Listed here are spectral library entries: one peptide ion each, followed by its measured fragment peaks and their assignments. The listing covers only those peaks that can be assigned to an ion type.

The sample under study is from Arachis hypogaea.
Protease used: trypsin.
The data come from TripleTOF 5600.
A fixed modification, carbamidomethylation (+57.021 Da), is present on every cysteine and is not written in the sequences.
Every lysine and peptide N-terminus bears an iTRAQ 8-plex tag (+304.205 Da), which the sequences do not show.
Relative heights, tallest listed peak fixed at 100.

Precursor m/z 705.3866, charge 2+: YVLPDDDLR
288.202: 68 y2,
305.212: 6 tag ion,
403.223: 9 y3,
443.141: 6 int. PDDD,
468.271: 35 b1,
518.250: 7 y4,
539.347: 5 a2,
556.226: 3 int. PDDDL,
567.335: 10 b2,
633.286: 3 y5,
680.427: 14 b3,
713.322: 4 y6-NH3,
730.343: 9 y6,
843.418: 7 y7,
892.515: 4 b5,
942.479: 14 y8,
1007.542: 3 b6,
1122.566: 8 b7,
1409.755: 100 precursor
Confidence: 99%

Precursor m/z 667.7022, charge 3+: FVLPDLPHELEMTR
110.071: 27 H immonium,
175.116: 23 y1,
364.164: 25 int. PHE,
407.215: 31 y3,
424.290: 42 a1,
452.281: 100 b1,
523.354: 16 a2,
551.359: 31 b2,
649.323: 21 y5,
664.451: 41 b3,
760.363: 20 y6-H2O,
778.390: 40 y6,
876.506: 23 b5,
915.441: 30 y7,
1012.496: 72 y8,
1125.593: 27 y9,
1337.675: 45 y11
Confidence: 99%